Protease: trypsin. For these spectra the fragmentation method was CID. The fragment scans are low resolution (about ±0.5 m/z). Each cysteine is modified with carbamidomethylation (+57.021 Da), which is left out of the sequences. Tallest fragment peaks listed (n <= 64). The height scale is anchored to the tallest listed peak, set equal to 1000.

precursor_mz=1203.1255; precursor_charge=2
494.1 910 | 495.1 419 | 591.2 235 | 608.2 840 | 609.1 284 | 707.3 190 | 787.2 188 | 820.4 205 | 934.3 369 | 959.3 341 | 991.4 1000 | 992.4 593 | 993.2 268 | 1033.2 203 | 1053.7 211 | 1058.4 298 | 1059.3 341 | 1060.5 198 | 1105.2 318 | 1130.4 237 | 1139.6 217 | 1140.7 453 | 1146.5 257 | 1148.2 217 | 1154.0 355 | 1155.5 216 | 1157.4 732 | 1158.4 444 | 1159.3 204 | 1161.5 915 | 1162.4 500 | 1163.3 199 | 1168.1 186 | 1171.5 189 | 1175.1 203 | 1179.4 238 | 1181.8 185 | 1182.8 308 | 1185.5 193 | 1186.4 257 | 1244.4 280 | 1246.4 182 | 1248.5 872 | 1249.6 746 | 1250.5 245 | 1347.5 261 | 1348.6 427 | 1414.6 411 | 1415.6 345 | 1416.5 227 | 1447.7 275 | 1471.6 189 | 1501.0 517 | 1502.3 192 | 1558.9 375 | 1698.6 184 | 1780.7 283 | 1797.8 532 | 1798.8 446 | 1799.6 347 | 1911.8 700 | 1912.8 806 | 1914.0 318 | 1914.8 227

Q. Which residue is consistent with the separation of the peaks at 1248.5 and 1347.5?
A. Subtraction gives 99.0, which matches the residue mass of valine (V) (99.1).

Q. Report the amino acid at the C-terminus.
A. The residue is lysine (K).

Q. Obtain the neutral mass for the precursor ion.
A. It is 2404.236 Da, since (m/z − 1.00728) × 2 gives that value.

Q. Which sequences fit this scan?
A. VGDVIESMQVVSGLGNLVNPSYK, 99%

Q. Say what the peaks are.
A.
* 494.1 = y4
* 591.2 = y5-NH3
* 608.2 = y5
* 609.1 = y5 13C
* 707.3 = y6
* 820.4 = y7
* 934.3 = y8
* 959.3 = b9
* 991.4 = y9
* 992.4 = y9 13C
* 1058.4 = b10
* 1154.0 = y22^2
* 1157.4 = b11
* 1158.4 = b11 13C
* 1161.5 = y11
* 1162.4 = y11 13C
* 1244.4 = b12
* 1248.5 = y12
* 1249.6 = y12 13C
* 1347.5 = y13
* 1414.6 = b14
* 1415.6 = b14 13C
* 1471.6 = b15
* 1698.6 = b17
* 1780.7 = b18-NH3
* 1797.8 = b18
* 1798.8 = b18 13C
* 1911.8 = b19
* 1912.8 = b19 13C

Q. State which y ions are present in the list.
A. y4, y5, y6, y7, y8, y9, y11, y12, y13 and y22.

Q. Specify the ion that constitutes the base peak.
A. m/z 991.4 = y9; the last 9 residues (GNLVNPSYK), charge 1+.

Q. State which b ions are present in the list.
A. b9, b10, b11, b12, b14, b15, b17, b18 and b19.

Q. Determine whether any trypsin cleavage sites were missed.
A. It has none.